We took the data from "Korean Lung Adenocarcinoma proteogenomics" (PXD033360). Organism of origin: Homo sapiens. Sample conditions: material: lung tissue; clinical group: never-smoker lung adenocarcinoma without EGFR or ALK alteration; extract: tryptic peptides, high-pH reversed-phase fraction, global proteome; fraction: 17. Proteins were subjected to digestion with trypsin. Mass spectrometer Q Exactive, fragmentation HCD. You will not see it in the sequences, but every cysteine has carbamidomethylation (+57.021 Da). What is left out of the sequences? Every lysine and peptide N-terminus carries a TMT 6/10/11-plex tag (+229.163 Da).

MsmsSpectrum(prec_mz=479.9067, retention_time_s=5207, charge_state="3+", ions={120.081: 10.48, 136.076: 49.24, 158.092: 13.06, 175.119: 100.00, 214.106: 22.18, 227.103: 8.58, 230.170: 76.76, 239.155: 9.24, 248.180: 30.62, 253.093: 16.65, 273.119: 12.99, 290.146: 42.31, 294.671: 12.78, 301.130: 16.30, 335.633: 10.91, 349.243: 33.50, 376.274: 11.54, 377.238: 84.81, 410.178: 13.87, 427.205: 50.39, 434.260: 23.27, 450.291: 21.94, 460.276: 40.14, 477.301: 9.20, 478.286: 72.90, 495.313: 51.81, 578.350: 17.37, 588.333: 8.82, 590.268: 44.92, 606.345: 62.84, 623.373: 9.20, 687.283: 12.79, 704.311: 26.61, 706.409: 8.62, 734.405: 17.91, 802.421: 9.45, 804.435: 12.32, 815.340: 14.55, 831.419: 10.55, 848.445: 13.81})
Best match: FTQQNYHDR
How sure: 0.99
Modified residues: only the fixed ones
Formula: C60[13C]4H93N18[15N]O19
Calculated monoisotopic mass: 1436.7000 Da
Precursor mass error: -1.2 ppm
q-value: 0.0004
Protein: GTP-binding protein 4 (GTPBP4, Q9BZE4)
Residues: 53-61
Species: Homo sapiens
Residues whose order the peaks leave open: none
Assigned peaks: 175.119 = y1 | 290.146 = y2 | 427.205 = y3 | 214.106 = y3++ | 590.268 = y4 | 704.311 = y5 | 377.238 = b1 | 478.286 = b2 | 606.345 = b3 | 734.405 = b4 | 848.445 = b5 | 158.092 = y1-NH3 | 273.119 = y2-NH3 | 410.178 = y3-NH3 | 687.283 = y5-NH3 | 815.340 = y6-NH3 | 460.276 = b2-H2O | 588.333 = b3-H2O | 831.419 = b5-NH3 | 349.243 = a1 | 450.291 = a2 | 578.350 = a3 | 706.409 = a4 | 253.093 = int(HD) | 301.130 = int(YH) | 120.081 = immonium F | 136.076 = immonium Y | 230.170 = whole tag